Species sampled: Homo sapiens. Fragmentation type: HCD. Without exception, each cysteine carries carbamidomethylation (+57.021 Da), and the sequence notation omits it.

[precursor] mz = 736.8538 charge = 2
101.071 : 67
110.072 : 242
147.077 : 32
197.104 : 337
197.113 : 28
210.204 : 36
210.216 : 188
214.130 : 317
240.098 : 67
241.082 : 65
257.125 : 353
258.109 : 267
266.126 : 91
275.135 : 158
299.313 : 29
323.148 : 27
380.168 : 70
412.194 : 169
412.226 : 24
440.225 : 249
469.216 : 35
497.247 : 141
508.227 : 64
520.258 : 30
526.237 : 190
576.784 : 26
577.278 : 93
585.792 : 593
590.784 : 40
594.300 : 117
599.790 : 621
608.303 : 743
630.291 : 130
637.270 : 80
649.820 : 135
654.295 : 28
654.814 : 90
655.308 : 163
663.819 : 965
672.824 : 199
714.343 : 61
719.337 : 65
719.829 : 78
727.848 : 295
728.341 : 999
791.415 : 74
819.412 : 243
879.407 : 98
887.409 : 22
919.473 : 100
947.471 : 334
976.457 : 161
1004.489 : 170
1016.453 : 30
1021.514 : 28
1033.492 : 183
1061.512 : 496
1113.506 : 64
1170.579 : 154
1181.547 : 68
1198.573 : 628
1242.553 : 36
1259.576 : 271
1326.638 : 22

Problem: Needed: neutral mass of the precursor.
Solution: 1471.693 Da = 2 × (m/z − 1.00728).

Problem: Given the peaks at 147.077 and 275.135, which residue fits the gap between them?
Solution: The spacing comes out at 128.058. That corresponds to glutamine (Q), residue mass 128.059.

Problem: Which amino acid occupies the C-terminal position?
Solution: Q (glutamine).

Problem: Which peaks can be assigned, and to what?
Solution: y1 (147.077), y2 (275.135), y3 (412.194), y4 (469.216), y5 (526.237), y6 (654.295), y8 (879.407), y9 (976.457), y12 (1259.576), y12++ (630.291), b2 (214.130), b4 (440.225), b5 (497.247), b6 (594.300), b8 (819.412), b9 (947.471), b10 (1004.489), b11 (1061.512), b12 (1198.573), b12++ (599.790), b13 (1326.638), b13++ (663.819), y2-H2O (257.125), y2-NH3 (258.109), y6-NH3 (637.270), y10-NH3 (1016.453), y12-NH3 (1242.553), b2-NH3 (197.104), b6-NH3 (577.278), b12-NH3 (1181.547), b12-H2O++ (590.784), b13-H2O++ (654.814), b13-NH3++ (655.308), a8 (791.415), a9 (919.473), a12 (1170.579), p-H2O++ (727.848), p-NH3++ (728.341), int. HQ (266.126), int. GHQ (323.148), int. QGGH (380.168), imm(Q) (101.071), imm(H) (110.072)

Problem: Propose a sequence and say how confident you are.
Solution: GRPQ(deam)GPPQQGGHQQ, probability 99%

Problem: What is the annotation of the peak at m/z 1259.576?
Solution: Identity of m/z 1259.576: y12 - the last 12 residues (PQGPPQQGGHQQ), charge 1+.

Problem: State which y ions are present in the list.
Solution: y1, y2, y3, y4, y5, y6, y8, y9 and y12.

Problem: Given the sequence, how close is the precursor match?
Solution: The error is +1.0 ppm relative to the theoretical m/z of 736.8531.

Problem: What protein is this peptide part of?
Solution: Salivary acidic proline-rich phosphoprotein 1/2 (PRH1, P02810), residues 123 to 136.